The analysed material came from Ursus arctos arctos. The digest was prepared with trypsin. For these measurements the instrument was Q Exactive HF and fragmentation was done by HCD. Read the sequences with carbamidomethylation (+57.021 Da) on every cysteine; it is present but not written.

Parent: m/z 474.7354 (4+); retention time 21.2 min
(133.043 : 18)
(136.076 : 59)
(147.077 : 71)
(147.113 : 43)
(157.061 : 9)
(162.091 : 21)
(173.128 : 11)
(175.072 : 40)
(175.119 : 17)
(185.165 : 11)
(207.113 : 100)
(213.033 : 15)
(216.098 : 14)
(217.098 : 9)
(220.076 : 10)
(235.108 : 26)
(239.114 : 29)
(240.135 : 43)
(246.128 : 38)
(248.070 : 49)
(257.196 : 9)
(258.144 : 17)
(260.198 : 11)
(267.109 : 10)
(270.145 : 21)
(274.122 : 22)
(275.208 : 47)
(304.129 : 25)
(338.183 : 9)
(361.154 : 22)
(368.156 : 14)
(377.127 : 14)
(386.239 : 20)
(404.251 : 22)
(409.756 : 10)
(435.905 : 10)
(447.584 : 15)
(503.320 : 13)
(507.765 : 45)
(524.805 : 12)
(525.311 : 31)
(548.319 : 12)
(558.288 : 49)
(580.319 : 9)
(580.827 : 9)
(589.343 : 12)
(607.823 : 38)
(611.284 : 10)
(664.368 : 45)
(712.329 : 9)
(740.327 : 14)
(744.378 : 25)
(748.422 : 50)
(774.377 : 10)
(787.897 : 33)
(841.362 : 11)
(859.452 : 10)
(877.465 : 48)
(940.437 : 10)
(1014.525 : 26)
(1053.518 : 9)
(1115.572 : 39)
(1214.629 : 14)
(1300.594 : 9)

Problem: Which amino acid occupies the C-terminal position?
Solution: That is lysine (K).

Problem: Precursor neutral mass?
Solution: Result 1894.912 Da; calc: (m/z − 1.00728) × 4.

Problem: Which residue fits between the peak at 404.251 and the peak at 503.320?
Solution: The gap equals 99.069 and corresponds to valine (V), which has a residue mass of 99.068.

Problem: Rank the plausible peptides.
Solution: SSFSCLVTHEGSTVEKK
Confidence: very high, 99%
Alternatives: none in contention

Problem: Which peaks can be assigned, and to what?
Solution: 133.043 imm(C(cam)) | 147.077 a2 | 147.113 y1 | 157.061 b2-H2O | 175.072 b2 | 207.113 internal SF-CO | 217.098 internal SF-H2O | 220.076 internal SC-CO | 235.108 internal SF | 239.114 internal TH | 240.135 internal EK-H2O | 246.128 internal CL-CO | 248.070 internal SC | 257.196 y2-H2O | 258.144 internal EK | 267.109 internal HE | 274.122 internal CL | 275.208 y2 | 304.129 b3-H2O | 338.183 internal VTH | 361.154 internal SCL | 368.156 internal THE | 386.239 y3-H2O | 404.251 y3 | 503.320 y4 | 507.765 y9²⁺ | 558.288 y10²⁺ | 607.823 y11²⁺ | 664.368 y12²⁺ | 744.378 y13²⁺ | 748.422 y7 | 787.897 y14²⁺ | 859.452 y8-H2O | 877.465 y8 | 1014.525 y9 | 1115.572 y10 | 1214.629 y11

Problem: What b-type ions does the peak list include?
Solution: b2.

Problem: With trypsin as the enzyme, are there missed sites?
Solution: 1, namely after K16.

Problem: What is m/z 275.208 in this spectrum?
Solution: The ion y2 gives the peak at m/z 275.208; it corresponds to the last 2 residues (KK), charge 1+.